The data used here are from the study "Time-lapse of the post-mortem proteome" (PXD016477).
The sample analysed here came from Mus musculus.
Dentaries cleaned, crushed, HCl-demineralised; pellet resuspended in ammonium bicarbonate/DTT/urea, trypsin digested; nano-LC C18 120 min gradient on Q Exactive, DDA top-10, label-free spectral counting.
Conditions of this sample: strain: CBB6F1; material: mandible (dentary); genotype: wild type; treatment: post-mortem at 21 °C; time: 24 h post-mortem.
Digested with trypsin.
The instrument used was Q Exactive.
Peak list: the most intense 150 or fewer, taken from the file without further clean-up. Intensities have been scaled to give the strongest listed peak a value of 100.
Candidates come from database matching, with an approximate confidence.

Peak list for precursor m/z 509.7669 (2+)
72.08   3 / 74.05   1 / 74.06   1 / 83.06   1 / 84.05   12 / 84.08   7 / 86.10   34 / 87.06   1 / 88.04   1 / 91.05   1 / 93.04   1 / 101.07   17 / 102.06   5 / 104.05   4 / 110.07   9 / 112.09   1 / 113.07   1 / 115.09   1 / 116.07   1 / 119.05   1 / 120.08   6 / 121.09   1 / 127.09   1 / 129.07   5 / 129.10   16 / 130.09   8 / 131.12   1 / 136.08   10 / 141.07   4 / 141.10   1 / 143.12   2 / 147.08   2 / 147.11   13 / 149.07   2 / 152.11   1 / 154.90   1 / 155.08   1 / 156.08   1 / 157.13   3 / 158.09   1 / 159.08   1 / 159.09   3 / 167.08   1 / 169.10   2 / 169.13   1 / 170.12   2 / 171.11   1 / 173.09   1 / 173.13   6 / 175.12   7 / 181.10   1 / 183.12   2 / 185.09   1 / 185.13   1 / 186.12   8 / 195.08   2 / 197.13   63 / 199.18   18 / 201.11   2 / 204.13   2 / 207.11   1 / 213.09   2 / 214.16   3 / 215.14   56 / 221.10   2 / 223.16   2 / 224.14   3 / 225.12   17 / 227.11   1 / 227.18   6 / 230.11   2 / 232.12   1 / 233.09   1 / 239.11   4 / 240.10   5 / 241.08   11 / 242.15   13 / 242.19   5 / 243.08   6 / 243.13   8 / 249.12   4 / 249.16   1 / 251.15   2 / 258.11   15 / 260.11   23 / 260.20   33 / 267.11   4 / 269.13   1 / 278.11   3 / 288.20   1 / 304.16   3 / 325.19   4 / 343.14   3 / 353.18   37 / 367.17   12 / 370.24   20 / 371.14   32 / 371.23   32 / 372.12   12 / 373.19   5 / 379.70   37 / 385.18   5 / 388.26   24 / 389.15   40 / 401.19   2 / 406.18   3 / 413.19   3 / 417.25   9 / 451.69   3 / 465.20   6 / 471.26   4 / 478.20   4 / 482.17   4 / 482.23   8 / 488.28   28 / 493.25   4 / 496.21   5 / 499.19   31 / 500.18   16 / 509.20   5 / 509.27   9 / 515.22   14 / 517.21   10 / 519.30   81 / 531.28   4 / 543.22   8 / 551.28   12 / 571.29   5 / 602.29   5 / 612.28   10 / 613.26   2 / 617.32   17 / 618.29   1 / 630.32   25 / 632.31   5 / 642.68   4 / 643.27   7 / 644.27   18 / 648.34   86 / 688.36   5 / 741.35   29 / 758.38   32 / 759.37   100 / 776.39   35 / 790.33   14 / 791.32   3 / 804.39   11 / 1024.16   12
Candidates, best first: {"ELQEMQLK": "99%"}
Modifications: none | Calculated mass: 1017.5165 Da | Protein match: Tropomyosin beta chain (Tpm2, P58774) | Measured neutral mass: 1017.519 Da | Peptide ends: one end was not made by the enzyme
What each peak is: 84.08 = immonium K-NH3; 86.10 = immonium L/I; 101.07 = immonium Q; 102.06 = a1; 104.05 = immonium M; 129.10 = y1-H2O; 130.09 = y1-NH3; 147.11 = y1; 214.16 = internal-LQ-CO; 215.14 = a2; 225.12 = b2-H2O; 230.11 = internal-QE-CO; 240.10 = internal-QE-H2O; 242.15 = internal-LQ; 242.19 = y2-H2O; 243.13 = b2; 258.11 = internal-QE; 260.11 = internal-MQ; 260.20 = y2; 353.18 = b3-H2O; 370.24 = y3-H2O; 371.14 = internal-QEM-H2O; 371.23 = y3-NH3; 373.19 = internal-MQL; 379.70 = y6-H2O++; 388.26 = y3; 389.15 = internal-QEM; 482.23 = b4-H2O; 517.21 = internal-QEMQ; 519.30 = y4; 613.26 = b5-H2O; 648.34 = y5; 758.38 = y6-H2O; 759.37 = y6-NH3; 776.39 = y6